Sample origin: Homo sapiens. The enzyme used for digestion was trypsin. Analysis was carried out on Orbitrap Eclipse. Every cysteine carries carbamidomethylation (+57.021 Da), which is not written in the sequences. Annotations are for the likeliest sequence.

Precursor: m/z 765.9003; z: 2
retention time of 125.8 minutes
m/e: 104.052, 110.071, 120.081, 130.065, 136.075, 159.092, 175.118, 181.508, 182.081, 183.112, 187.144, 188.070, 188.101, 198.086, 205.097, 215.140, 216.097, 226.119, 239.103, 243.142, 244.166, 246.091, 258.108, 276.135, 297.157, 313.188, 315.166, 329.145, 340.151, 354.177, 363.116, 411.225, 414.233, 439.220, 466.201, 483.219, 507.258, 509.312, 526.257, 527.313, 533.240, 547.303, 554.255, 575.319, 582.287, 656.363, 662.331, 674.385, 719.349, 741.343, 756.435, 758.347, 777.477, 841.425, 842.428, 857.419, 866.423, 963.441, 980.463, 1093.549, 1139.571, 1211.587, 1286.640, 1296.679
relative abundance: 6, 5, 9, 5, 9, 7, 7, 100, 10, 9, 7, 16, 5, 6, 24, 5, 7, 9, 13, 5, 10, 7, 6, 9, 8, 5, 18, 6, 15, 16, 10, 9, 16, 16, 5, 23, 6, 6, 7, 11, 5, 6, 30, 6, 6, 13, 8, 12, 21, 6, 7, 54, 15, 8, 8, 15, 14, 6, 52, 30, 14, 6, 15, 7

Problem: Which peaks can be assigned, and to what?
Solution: 205.097 y_1 +W | 276.135 y_2 +A | 533.240 y_4 +QE | 758.347 y_6 +PQ | 857.419 y_7 +V | 216.097 b_2 +NT | 315.166 b_3 +V | 414.233 b_4 +V | 527.313 b_5 +L | 674.385 b_6 +F | 198.086 b_2-H2O | 297.157 b_3-H2O | 509.312 b_5-H2O | 756.435 b_7-NH3 | 188.101 a_2 | 329.145 internal QEA | 354.177 internal PQQ | 483.219 internal PQQE | 554.255 internal PQQEA | 120.081 imm. F | 159.092 imm. W

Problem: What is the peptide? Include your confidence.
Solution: NTVVLFVPQQEAW
Confidence: near certain, 99%

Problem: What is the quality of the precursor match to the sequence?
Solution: The deviation from the calculated m/z of 765.9012 is -1.2 ppm.

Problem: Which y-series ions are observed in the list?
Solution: y1, y2, y4, y6 and y7.

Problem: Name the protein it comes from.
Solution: Stomatin-like protein 2, mitochondrial (STOML2, Q9UJZ1), residues 35 to 47.

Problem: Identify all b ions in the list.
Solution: b2, b3, b4, b5 and b6.